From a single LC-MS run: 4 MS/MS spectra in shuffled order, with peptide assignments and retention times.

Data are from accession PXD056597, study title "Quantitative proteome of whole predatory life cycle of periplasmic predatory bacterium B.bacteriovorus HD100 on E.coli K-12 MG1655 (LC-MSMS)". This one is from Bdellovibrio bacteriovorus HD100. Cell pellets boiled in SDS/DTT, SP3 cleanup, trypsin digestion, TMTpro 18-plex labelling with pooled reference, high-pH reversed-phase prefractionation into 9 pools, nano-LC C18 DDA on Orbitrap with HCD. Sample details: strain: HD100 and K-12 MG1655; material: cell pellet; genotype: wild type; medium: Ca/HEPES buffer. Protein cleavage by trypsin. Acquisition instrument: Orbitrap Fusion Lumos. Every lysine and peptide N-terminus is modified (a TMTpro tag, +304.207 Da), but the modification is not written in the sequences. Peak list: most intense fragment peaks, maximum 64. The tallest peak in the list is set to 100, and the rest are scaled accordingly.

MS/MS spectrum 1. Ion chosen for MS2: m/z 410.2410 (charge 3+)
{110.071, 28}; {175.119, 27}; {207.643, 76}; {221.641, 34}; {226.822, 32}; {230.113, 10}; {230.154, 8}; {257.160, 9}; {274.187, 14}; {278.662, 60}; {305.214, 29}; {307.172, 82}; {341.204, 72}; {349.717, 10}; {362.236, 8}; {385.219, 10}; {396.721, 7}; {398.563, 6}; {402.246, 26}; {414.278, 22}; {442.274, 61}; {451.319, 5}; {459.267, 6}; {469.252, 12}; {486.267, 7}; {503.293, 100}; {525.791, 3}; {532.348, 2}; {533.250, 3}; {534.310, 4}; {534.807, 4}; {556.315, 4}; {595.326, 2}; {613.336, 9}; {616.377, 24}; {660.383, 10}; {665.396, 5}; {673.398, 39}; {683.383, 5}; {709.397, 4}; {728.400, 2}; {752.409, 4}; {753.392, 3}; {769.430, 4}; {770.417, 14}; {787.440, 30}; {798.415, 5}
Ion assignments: 503.293 y4, 307.172 b3^2, 442.274 b1, 278.662 b2^2, 673.398 y6, 221.641 b1^2, 787.440 y7, 305.214 whole tag, 110.071 imm H, 175.119 y1, 402.246 y3, 616.377 y5, 414.278 a1, 274.187 y2, 770.417 y7-NH3, 385.219 y3-NH3, 230.113 int TQ, 257.160 y2-NH3, 613.336 b3, 486.267 y4-NH3, 769.430 y7-H2O, 709.397 b4-NH3, 556.315 b2, 595.326 b3-H2O
Proposed peptide: HNGLTQVR
Confidence: 0.99
RT (min): 29.2

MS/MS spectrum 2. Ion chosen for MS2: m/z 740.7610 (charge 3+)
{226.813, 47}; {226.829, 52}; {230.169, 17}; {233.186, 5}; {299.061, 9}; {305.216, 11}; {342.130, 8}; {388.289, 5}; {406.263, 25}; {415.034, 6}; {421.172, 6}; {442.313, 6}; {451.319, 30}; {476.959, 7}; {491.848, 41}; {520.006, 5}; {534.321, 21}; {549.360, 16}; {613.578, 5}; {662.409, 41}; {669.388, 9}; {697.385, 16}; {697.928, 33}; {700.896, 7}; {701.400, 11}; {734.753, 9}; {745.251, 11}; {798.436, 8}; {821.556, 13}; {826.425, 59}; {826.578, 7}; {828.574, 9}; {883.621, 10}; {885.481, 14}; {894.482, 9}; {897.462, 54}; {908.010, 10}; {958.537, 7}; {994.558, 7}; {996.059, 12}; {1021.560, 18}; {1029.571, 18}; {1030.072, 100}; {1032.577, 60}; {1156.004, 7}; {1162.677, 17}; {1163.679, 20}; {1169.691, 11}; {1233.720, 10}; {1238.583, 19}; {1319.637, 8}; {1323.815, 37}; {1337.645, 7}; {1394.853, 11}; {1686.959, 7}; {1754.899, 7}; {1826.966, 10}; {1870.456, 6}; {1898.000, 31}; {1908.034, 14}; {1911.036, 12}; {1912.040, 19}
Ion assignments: 826.425 b4, 897.462 b5, 662.409 y6^2, 491.848 y3^2, 1323.815 y6, 697.928 y7^2, 451.319 y1, 406.263 b1, 534.321 b2, 1238.583 b8, 697.385 b3, 549.360 y4^2, 885.481 b10^2, 305.216 whole tag, 1394.853 y7, 908.010 y10^2, 883.621 y2, 734.753 precursor-H2O^3, 669.388 a3, 1319.637 b9-H2O, 342.130 int PED, 798.436 a4, 1337.645 b9, 1686.959 y9, 442.313 y2^2, 421.172 int QYE
Proposed peptide: TQYEAPEDVKK
Confidence: 0.99
RT (min): 49.3

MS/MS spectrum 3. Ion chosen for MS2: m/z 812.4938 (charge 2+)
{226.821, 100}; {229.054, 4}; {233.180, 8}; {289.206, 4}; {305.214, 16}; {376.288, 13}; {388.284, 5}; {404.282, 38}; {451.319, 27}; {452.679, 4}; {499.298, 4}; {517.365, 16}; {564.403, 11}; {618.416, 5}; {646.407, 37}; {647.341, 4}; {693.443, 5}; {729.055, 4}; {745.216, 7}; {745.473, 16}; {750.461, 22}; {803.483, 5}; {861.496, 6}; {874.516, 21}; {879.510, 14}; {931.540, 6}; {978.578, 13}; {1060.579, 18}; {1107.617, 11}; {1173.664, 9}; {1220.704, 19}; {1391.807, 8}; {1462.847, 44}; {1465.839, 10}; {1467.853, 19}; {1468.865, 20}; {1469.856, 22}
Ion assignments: 404.282 b1, 646.407 b3, 451.319 y1, 750.461 y4, 874.516 b5, 1220.704 y8, 1060.579 b7, 745.473 b4, 517.365 b2, 305.214 whole tag, 879.510 y5, 376.288 a1, 978.578 y6, 1107.617 y7, 564.403 y2, 1173.664 b8, 931.540 b6, 861.496 y5-H2O, 803.483 precursor-H2O^2, 693.443 y3, 618.416 a3
Proposed peptide: VLEVEGELK
Confidence: 0.99
RT (min): 72.9

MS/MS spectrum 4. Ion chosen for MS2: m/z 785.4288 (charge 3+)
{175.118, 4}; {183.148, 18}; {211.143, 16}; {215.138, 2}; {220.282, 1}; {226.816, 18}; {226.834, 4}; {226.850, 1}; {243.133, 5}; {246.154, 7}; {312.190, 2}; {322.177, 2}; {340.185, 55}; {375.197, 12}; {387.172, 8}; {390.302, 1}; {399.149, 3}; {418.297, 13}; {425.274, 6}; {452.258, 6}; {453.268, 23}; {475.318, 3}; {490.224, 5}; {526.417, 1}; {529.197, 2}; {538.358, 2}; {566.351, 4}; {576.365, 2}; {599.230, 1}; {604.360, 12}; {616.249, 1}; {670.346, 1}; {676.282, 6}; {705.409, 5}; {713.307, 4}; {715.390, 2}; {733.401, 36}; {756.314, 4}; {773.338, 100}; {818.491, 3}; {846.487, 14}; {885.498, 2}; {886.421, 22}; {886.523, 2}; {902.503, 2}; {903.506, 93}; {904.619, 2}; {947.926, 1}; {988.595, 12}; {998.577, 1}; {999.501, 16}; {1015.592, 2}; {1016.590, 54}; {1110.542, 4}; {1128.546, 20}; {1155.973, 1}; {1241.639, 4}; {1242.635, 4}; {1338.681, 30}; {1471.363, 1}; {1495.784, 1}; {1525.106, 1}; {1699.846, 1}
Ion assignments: 773.338 y7, 903.506 b6, 340.185 int PIE, 1016.590 b7, 733.401 b4, 1338.681 y12, 453.268 int IPIE, 886.421 y8, 1128.546 y10, 183.148 int IP-CO, 999.501 y9, 211.143 int IP, 846.487 b5, 418.297 b1, 375.197 y3, 988.595 a7, 604.360 b3, 387.172 y7^2, 246.154 y2, 676.282 y6, 490.224 y4, 705.409 a4, 243.133 int EL, 566.351 int PIEII, 1110.542 y10-H2O, 756.314 y7-NH3, 175.118 y1, 1242.635 y11 iso1, 1241.639 y11, 475.318 b2, 399.149 int PGED, 818.491 a5, 715.390 b4-H2O, 885.498 b6-H2O, 576.365 a3, 215.138 int EL-CO, 322.177 int PIE-H2O, 390.302 a1, 599.230 int PGEDEA, 998.577 b7-H2O
Proposed peptide: IGEELGIPIEIIPGEDEAR
Confidence: 0.99
RT (min): 88.6